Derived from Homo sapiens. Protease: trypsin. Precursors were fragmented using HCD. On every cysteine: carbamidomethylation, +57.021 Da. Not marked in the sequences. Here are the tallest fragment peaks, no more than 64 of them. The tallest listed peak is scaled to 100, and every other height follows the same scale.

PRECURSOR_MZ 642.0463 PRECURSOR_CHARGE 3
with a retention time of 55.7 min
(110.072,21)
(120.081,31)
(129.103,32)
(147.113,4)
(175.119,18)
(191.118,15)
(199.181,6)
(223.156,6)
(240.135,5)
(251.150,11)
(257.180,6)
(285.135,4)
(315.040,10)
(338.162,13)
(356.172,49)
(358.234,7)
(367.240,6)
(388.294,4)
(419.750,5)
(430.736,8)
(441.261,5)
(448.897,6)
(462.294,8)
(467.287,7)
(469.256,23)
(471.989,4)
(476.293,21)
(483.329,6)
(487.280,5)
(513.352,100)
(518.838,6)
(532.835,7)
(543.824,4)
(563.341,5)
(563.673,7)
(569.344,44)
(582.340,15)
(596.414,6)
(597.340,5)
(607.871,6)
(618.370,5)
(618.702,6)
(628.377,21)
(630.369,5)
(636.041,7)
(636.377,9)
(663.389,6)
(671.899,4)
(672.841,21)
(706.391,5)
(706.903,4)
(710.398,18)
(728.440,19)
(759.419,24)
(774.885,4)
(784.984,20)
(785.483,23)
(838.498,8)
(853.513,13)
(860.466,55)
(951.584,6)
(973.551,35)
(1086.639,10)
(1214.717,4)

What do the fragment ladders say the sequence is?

The precursor has m/z 642.0463 and charge 3+, which gives a neutral mass of 1923.117 Da.

y series read C-terminus first; origin at water plus a proton (19.018):
y1 175.119: +156.101 = R
y? 513.352: +338.233 = a gap, not read here
y? 628.377: +115.025 = D
y? 759.419: +131.042 = M
y? 860.466: +101.047 = T
y? 973.551: +113.085 = L/I
y? 1086.639: +113.088 = L/I
From the final y ion to the whole peptide (MH+): 837.49 = a gap, not read here

b-ion series, N-terminus onward, starting at 1.007 (a proton):
b? 356.172: +355.165 = a gap, not read here
b? 469.256: +113.084 = L/I
b? 582.340: +113.084 = L/I
b? 710.398: +128.058 = Q
b? 838.498: +128.100 = K
b? 951.584: +113.086 = L/I

From these steps alone: [355.165 Da]LLQKLLTMD[338.233 Da]R. Any L could be I.

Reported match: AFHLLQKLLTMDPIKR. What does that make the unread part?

355.165 Da is AFH, whose residues add up to 355.164.
338.233 Da is PIK, whose residues add up to 338.232.
The whole peptide comes to 1923.113 Da, against 1923.117 measured.

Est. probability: 0.99
Labelled peaks: {"y1": 175.119, "y4": 513.352, "y4++": 257.180, "y5": 628.377, "y6": 759.419, "y7": 860.466, "y7++": 430.736, "y8": 973.551, "y8++": 487.280, "y9": 1086.639, "y9++": 543.824, "y10++": 607.871, "y11++": 671.899, "y12++": 728.440, "y13++": 784.984, "y14++": 853.513, "y14+++": 569.344, "y15+++": 618.370, "b3": 356.172, "b4": 469.256, "b5": 582.340, "b6": 710.398, "b7": 838.498, "b7++": 419.750, "b8": 951.584, "b8++": 476.293, "b9++": 532.835, "b12++": 706.391, "y11-NH3++": 663.389, "b3-H2O": 338.162, "b8-H2O++": 467.287, "a2": 191.118, "a4": 441.261, "precursor-H2O+++": 636.041, "internal-HL-CO": 223.156, "internal-HL": 251.150, "internal-FH": 285.135, "internal-LLQK": 483.329, "imm(H)": 110.072, "imm(F)": 120.081, "y15+++ isotope": 618.702, "precursor-H2O+++ isotope": 636.377, "y13++ isotope": 785.483}